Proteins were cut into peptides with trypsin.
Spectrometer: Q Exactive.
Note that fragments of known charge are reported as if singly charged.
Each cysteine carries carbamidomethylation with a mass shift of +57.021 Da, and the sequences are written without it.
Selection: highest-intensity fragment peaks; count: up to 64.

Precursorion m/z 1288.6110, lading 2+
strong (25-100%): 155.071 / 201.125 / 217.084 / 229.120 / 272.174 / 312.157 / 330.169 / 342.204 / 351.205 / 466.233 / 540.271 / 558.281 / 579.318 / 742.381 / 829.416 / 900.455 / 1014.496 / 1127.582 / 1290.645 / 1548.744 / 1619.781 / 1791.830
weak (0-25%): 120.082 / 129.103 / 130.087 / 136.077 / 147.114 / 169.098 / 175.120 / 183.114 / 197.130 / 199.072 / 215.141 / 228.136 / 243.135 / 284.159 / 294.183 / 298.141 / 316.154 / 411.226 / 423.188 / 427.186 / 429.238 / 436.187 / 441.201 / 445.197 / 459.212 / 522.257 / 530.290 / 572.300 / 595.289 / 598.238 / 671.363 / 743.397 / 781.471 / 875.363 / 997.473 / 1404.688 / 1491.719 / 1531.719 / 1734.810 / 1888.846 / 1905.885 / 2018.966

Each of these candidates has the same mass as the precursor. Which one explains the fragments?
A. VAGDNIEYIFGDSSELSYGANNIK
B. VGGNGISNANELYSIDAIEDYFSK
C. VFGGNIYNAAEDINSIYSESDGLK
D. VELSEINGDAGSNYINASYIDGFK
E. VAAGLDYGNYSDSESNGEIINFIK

The answer is D. Counting the matched b and y ions gives 2 for A, 1 for B, 1 for C, 24 for D and 1 for E.

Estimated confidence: confident
Annotation: {"y1": 147.11, "y2": 294.18, "y3": 351.21, "y4": 466.23, "y5": 579.32, "y6": 742.38, "y7": 829.42, "y8": 900.46, "y9": 1014.50, "y10": 1127.58, "y11": 1290.65, "y12": 1404.69, "y13": 1491.72, "y14": 1548.74, "y15": 1619.78, "y16": 1734.81, "y17": 1791.83, "y18": 1905.89, "y19": 2018.97, "b2": 229.12, "b3": 342.20, "b4": 429.24, "b5": 558.28, "b6": 671.36, "y1-H2O": 129.10, "y1-NH3": 130.09, "y9-NH3": 997.47, "y14-NH3": 1531.72, "y18-NH3": 1888.85, "b4-H2O": 411.23, "b5-H2O": 540.27, "a2": 201.13, "internal SE-H2O": 199.07, "internal EL-CO": 215.14, "internal SE": 217.08, "internal IN": 228.14, "internal EL": 243.14, "internal ELS-H2O": 312.16, "internal ELS": 330.17, "internal NASY": 436.19, "internal ELSE": 459.21, "Imm-F": 120.08, "Imm-Y": 136.08}